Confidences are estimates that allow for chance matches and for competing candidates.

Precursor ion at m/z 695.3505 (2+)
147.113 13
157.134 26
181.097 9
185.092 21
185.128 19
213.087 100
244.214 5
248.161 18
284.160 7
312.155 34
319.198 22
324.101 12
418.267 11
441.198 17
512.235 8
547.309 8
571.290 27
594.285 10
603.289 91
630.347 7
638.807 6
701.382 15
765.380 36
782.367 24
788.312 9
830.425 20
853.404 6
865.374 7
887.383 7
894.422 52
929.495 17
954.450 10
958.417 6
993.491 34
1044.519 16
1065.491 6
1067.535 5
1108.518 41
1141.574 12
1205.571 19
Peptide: LAPDVEAM[Oxidation]EVATK
Confidence: confident
PTMs: oxidation on M8 | Calculated mass: 1388.6857 Da | Intensity explained: 86% | Bonds covered: 11 of 12 | From protein: Ribosomal protein L23A, putative (EHI_182850, C4LV64) | Protein's organism: Entamoeba histolytica | Stretches of unproven order: A7-M8
Assignments:
internal PD 213.087
y11(2+) 603.289
y8 894.422
y10 1108.518
y7 765.380
y9 993.491
internal PDV 312.155
y11-CH4SO(2+) 571.290
a2 157.134
y3 319.198
internal PD-CO 185.092
y8-CH4SO 830.425
b2 185.128
y11 1205.571
y2 248.161
y9-CH4SO 929.495
internal PDVE 441.198
y10-CH4SO 1044.519
y7-CH4SO 701.382
y1 147.113
y11-CH4SO 1141.574
y4 418.267
y11-H2O(2+) 594.285
internal PDVEA 512.235
y5 547.309
y6-CH4SO 630.347
y12(2+) 638.807

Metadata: The biological source of the sample is Entamoeba histolytica HM-1:IMSS. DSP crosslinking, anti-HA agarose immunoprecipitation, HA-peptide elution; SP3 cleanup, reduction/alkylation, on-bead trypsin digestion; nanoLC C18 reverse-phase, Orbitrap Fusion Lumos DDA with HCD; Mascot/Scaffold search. Digestion: trypsin. Spectra from Orbitrap Fusion Lumos.